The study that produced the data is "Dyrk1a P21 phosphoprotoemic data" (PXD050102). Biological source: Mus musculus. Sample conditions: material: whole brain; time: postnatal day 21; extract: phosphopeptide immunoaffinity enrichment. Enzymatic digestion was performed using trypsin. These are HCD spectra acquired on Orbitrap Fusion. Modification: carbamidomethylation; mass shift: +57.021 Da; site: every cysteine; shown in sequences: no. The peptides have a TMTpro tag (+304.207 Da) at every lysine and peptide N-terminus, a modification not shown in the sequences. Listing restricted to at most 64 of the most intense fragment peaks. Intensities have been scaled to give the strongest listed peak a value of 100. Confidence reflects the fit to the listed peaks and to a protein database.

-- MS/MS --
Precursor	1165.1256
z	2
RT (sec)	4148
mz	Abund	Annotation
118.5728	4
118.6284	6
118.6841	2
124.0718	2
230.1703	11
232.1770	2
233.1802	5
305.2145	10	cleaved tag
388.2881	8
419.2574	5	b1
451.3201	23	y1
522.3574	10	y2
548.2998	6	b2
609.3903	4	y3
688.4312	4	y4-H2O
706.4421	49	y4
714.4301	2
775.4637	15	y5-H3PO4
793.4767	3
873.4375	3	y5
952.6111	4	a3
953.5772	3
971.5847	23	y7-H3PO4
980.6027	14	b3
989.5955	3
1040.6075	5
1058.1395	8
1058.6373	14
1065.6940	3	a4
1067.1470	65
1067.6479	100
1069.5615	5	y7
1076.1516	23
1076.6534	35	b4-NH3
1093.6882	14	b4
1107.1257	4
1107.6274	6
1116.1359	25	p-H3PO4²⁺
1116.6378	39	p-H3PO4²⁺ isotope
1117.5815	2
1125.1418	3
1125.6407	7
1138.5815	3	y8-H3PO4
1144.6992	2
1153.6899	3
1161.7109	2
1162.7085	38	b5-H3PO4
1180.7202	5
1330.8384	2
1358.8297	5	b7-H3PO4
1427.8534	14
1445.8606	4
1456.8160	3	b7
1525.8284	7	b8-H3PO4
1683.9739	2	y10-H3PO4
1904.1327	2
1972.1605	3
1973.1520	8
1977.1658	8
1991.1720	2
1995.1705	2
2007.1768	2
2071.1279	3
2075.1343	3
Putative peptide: NEKLS[+79.9663]PVS[+79.9663]PSAK, probability 0.99
PTMs: phosphorylation on S5 and phosphorylation on S8 | Formula: C78[13C]21H170N18[15N]6O34P2 | Precursor mass error: +2.3 ppm | Share of listed intensity explained: 50% | Bonds covered: 10 of 11 | Protein: Ankyrin-2 (Ank2, Q8C8R3) | Location: 1812-1823 | Organism: Mus musculus | Precursor neutral mass: 2328.237 Da